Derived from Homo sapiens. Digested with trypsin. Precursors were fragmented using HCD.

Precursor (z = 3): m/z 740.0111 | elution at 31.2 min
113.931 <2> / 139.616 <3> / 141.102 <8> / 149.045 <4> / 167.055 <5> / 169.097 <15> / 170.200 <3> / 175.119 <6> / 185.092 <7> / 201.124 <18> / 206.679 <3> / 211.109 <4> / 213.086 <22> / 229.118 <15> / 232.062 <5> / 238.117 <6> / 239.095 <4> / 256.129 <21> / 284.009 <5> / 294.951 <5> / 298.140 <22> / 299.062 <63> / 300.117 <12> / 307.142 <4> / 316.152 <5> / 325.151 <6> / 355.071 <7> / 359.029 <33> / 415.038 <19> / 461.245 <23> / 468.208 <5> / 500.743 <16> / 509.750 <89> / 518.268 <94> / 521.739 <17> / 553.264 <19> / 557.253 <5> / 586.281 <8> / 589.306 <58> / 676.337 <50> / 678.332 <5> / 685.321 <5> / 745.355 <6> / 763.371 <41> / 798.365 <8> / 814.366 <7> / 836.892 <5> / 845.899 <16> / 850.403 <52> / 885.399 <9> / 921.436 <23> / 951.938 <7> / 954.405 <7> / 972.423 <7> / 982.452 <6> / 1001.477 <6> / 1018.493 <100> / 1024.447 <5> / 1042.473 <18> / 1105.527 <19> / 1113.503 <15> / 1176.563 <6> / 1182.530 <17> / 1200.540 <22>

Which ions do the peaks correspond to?
  175.119 y1
  461.245 y5
  518.268 y6
  589.306 y7
  676.337 y8
  763.371 y9
  850.403 y10
  921.436 y11
  1018.493 y12
  509.750 y12++
  1105.527 y13
  553.264 y13++
  1176.563 y14
  845.899 y20++
  951.938 y22++
  229.118 b2
  316.152 b3
  1042.473 b11
  1113.503 b12
  1200.540 b13
  745.355 y9-H2O
  1001.477 y12-NH3
  500.743 y12-H2O++
  836.892 y20-H2O++
  211.109 b2-H2O
  298.140 b3-H2O
  1024.447 b11-H2O
  1182.530 b13-H2O
  201.124 a2
  141.102 internal PA-CO
  169.097 internal PA
  185.092 internal SP
  213.086 internal PD
  238.117 internal ASP-H2O
  256.129 internal ASP
  300.117 internal SPD

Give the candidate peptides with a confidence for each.
EVSPDPSTTGAASPASSSAGGSAAR
Assignment confidence: 99%
Next best: nothing close

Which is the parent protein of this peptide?
Endothelial transcription factor GATA-2 (GATA2, P23769), residues 180 to 204.